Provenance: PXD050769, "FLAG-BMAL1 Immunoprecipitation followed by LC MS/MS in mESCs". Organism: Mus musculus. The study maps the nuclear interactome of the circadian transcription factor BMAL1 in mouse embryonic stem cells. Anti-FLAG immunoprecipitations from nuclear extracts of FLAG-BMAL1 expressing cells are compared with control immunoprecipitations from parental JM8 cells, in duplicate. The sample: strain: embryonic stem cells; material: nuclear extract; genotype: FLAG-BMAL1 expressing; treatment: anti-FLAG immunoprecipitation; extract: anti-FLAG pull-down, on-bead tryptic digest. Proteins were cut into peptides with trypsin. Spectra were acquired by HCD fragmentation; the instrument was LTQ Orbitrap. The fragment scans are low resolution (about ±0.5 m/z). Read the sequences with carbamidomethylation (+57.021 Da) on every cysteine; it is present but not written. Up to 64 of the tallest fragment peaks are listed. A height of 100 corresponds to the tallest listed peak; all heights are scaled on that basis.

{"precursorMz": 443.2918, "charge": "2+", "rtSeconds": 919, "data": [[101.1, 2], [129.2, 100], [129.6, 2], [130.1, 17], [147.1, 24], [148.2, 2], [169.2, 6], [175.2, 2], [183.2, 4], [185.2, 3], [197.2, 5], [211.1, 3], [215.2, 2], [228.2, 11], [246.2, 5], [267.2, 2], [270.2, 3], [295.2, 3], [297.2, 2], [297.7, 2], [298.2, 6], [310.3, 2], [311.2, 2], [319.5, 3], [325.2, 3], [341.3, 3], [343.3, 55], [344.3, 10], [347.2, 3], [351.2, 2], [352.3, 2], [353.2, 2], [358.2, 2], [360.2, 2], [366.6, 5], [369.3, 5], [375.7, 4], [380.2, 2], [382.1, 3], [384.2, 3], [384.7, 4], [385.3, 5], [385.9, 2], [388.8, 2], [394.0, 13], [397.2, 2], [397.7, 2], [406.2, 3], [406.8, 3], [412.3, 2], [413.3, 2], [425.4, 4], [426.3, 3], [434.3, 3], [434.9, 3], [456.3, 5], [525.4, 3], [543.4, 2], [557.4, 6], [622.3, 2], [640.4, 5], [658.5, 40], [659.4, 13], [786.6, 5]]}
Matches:
* VKTTIPVK (very strong)
Chemical formula: C41H76N10O11 | Calculated monoisotopic mass: 884.5695 Da | Precursor mass error: -0.5 ppm | Explained intensity: 66% | Backbone bonds with an ion: 7 of 7 | Source protein: RNA-binding protein Raly (Raly, Q64012) | Protein positions: 158-165 | Observed mass: 884.569 Da | Stretches of unproven order: none
Explained peaks: 147.1 y1, 246.2 y2, 343.3 y3, 456.3 y4, 557.4 y5, 658.5 y6, 786.6 y7, 394.0 y7++, 228.2 b2, 543.4 b5, 129.2 y1-H2O, 325.2 y3-H2O, 211.1 b2-NH3, 311.2 b3-H2O, 412.3 b4-H2O, 413.3 b4-NH3, 525.4 b5-H2O, 622.3 b6-H2O, 659.4 y6 isotope